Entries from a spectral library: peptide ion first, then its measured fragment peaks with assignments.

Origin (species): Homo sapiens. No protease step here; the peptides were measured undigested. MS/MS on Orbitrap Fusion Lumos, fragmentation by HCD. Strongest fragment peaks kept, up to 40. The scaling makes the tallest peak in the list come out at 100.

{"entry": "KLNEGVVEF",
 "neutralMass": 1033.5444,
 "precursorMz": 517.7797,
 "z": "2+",
 "mz": [120.081,129.102,166.086,182.081,201.123,229.118,231.113,243.134,277.118,291.726,293.113,295.129,310.176,348.268,356.249,400.182,412.789,426.787,485.272,499.251,508.791,542.293,582.444,610.440,613.367,623.352,624.336,641.362,692.393,712.435,722.418,723.408,723.523,739.482,740.430,841.479,851.463,852.452,852.566,869.473],
 "intensity": [48.1,8.4,100.0,9.5,8.9,22.9,20.0,8.6,85.7,7.0,19.3,9.1,7.4,17.3,7.3,12.1,11.7,7.0,7.5,7.7,17.1,9.6,6.7,15.9,14.0,9.1,8.8,82.6,12.5,19.2,7.7,9.9,19.2,9.2,83.0,8.2,8.1,7.4,8.8,53.5],
 "ann": ["imm F","","y1","","internal VE-CO","internal VE","","","y2-H2O","","","y2","","","","internal NEGV","","","b4","","","b5","","","a6","b6-H2O","b6-NH3","b6","","a7","b7-H2O","b7-NH3","","","b7","a8","b8-H2O","b8-NH3","","b8"]}
Match probability: 99%

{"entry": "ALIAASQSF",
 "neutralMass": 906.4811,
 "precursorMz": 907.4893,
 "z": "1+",
 "mz": [157.133,166.086,169.097,185.128,211.144,212.103,214.119,216.098,230.113,253.118,253.191,256.165,269.124,287.135,298.212,299.207,303.130,324.228,325.187,327.202,340.161,341.255,343.197,350.171,355.197,358.171,363.166,369.249,374.166,382.208,395.265,396.224,412.291,414.234,426.235,438.270,440.286,445.204,509.308,527.319],
 "intensity": [21.2,17.6,13.2,62.5,15.3,13.6,22.9,55.1,12.5,12.9,16.1,36.9,19.4,12.4,100.0,28.0,18.2,14.7,16.5,86.0,13.8,18.0,16.2,13.1,13.6,12.6,21.8,72.3,12.5,18.5,14.4,12.8,23.8,31.2,21.4,18.3,33.2,12.1,13.3,14.2],
 "ann": ["a2","y1","","b2","","internal AAS-H2O","","","internal AAS","y2","","internal IAA","internal ASQ-H2O","internal ASQ","b3","","internal SQS","","","","","a4","internal IAAS","","","internal AASQ","y3-H2O","b4","internal ASQS","","","","a5","","","","b5","","b6-H2O","b6"]}
Match probability: 99%

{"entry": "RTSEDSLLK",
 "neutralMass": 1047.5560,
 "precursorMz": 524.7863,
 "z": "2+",
 "mz": [110.071,127.087,129.102,130.086,136.076,147.113,155.081,169.061,171.076,186.087,215.139,260.197,287.135,381.201,422.721,460.313,506.277,515.270,515.324,515.779,515.819,536.644,536.976,570.311,589.258,593.300,658.278,664.342,676.290,695.355,740.444,761.389,771.360,789.374,820.420,862.442,874.463,892.463,902.458,920.478],
 "intensity": [7.4,5.1,37.3,18.7,4.6,43.0,6.0,4.8,4.6,12.6,21.0,26.9,6.1,12.7,4.9,21.4,6.3,4.2,4.6,17.0,9.2,4.5,5.6,5.4,39.5,9.0,11.0,7.5,41.2,4.2,5.4,56.9,4.8,100.0,4.9,8.5,29.2,4.3,74.7,7.0],
 "ann": ["","","y1-H2O","y1-NH3","","y1","","","","","","y2","","","","y4","","","","parent-H2O(2+)","","","","","b5","","b6-H2O","","b6","","","","b7-H2O","b7","","","a8","y8","b8",""]}
Match probability: 99%

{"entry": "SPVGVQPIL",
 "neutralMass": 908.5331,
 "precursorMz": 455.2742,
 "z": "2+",
 "mz": [120.081,123.117,132.102,136.076,140.143,157.097,165.055,182.081,183.149,185.092,187.144,197.128,198.149,199.180,201.123,211.144,215.139,229.118,229.154,258.170,269.160,270.660,279.134,284.161,284.658,339.202,341.181,342.238,353.218,412.255,440.250,457.277,481.276,550.299,551.290,568.309,569.473,665.362,694.426,778.445],
 "intensity": [7.6,66.0,21.7,10.2,9.5,5.8,6.7,12.2,56.9,7.0,24.5,4.9,36.1,4.1,4.2,8.2,7.8,8.1,32.4,10.8,9.4,4.8,4.5,7.4,19.6,4.3,14.1,8.1,5.2,10.3,29.6,17.9,8.0,26.7,7.4,100.0,6.2,9.9,5.8,5.0],
 "ann": ["","","y1","","","a2","","","","b2","","","","","","","","","","","","","","b3","","internal QPI","b4","y3","internal PVGV","a5","b5","","internal PVGVQ","b6-H2O","","b6","","b7","","b8"]}
Match probability: 99%

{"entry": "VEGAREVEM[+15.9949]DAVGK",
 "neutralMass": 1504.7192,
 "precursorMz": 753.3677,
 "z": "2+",
 "mz": [127.087,129.102,147.113,155.082,171.077,186.124,201.123,204.134,229.118,303.203,374.240,534.751,566.751,602.270,607.315,639.312,712.365,721.368,741.393,744.361,760.902,788.915,795.412,870.431,872.959,901.470,904.379,936.984,937.489,1014.488,1068.496,1132.494,1139.534,1203.530,1210.606,1238.601,1274.606,1295.620,1302.600,1359.621],
 "intensity": [8.8,14.9,7.1,7.8,3.4,7.5,4.2,35.6,10.6,11.2,10.6,4.0,17.8,5.9,5.8,9.2,3.6,100.0,4.5,7.6,3.6,4.8,4.3,8.3,6.6,11.2,4.6,4.1,5.6,3.4,14.9,16.1,11.0,19.6,6.9,15.9,7.4,5.1,24.7,6.3],
 "ann": ["","y1-H2O","y1","","","y2-H2O","a2","y2","b2","y3","y4","","b10(2+)","b11(2+)","y12-CH4SO(2+)","y12(2+)","","parent-CH4SO(2+)","b7","parent-H2O(2+)","","","","b8","","","","","","","b10-CH4SO","b10","b11-CH4SO","b11","","b12-CH4SO","a12","b13-CH4SO","b12","b13"]}
Match probability: 99%

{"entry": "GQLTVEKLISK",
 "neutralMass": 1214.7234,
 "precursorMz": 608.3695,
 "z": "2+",
 "mz": [120.081,129.066,129.102,136.076,147.113,155.081,166.086,169.061,173.129,182.081,186.087,197.129,199.181,215.139,234.145,240.134,299.171,347.229,382.208,400.219,459.287,460.313,481.278,506.824,515.829,571.346,588.407,590.270,590.852,593.860,599.367,599.865,684.427,717.451,797.516,816.520,869.508,917.567,982.591,1030.651],
 "intensity": [11.6,10.2,34.2,17.3,10.5,7.8,6.5,27.8,7.9,7.4,94.7,6.3,7.4,10.8,34.2,6.4,18.3,11.2,8.3,9.2,13.8,12.9,7.7,9.2,35.7,19.1,16.4,14.8,14.7,9.2,12.9,16.8,12.4,37.3,8.1,43.1,16.7,100.0,12.5,65.1],
 "ann": ["","","y1-H2O","","y1","","","b2-NH3","","","b2","internal LT-H2O","","internal LT","y2","","b3","y3","b4-H2O","b4","y8(2+)","y4","b5-H2O","y9-H2O(2+)","y9(2+)","y10-NH3(2+)","y5","","","","parent-H2O(2+)","parent-H2O(2+) M+1","","y6","","y7","b8","y8","b9","y9"]}
Match probability: 99%